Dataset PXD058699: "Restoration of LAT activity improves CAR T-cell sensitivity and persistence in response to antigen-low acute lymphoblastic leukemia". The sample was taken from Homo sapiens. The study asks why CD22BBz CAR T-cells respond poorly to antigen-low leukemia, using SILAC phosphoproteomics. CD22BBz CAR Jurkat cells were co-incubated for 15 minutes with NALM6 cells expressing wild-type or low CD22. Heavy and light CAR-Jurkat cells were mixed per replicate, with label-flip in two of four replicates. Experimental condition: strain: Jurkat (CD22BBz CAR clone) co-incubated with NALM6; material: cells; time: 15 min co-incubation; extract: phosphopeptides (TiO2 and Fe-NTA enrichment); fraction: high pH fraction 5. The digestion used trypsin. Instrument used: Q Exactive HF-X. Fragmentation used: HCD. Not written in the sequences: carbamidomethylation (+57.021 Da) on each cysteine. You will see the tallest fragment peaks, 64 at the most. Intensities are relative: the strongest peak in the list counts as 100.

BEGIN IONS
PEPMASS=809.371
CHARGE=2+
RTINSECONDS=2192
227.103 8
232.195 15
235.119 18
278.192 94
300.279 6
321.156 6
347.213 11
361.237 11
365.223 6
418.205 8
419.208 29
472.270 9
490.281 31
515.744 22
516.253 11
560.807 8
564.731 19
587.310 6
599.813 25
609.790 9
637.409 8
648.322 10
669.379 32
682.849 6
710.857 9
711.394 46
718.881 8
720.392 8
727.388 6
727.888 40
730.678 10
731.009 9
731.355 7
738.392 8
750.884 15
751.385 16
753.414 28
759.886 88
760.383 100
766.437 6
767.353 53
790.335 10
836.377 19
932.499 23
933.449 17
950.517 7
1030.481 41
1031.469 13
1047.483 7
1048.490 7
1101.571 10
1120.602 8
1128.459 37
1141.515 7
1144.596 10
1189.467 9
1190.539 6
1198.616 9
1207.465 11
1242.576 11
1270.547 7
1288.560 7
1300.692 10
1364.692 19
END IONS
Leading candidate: VK[Label:2H(4)]EEPPS[Phospho]PPQS[Phospho]PR[Label:13C(6)]
Confidence: almost certain, 99%
Modifications: a SILAC label on K2, phosphorylation on S7, phosphorylation on S11 and a heavy SILAC label on R13 | Formula: C57[13C]6H100[2H]4N18O27P2 | Explained intensity: 47% | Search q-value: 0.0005 | Observed mass: 1616.727 Da | Order taken from the database: V1-K2, P5-S7, P8-S11, P12-R13
Explained peaks:
m/z 278.192: y(2)
m/z 767.353: y(6)
m/z 1128.459: y(9)
m/z 564.731: y(9)(2+)
m/z 232.195: b(2)
m/z 361.237: b(3)
m/z 490.281: b(4)
m/z 347.213: y(3)-H3PO4
m/z 669.379: y(6)-H3PO4
m/z 836.377: y(7)-H3PO4
m/z 1030.481: y(9)-H3PO4
m/z 515.744: y(9)-H3PO4(2+)
m/z 1288.560: y(11)-H3PO4
m/z 472.270: b(4)-H2O
m/z 753.414: b(7)-H3PO4
m/z 1242.576: b(11)-H3PO4
m/z 760.383: parent-H3PO4(2+)
m/z 227.103: internal-EP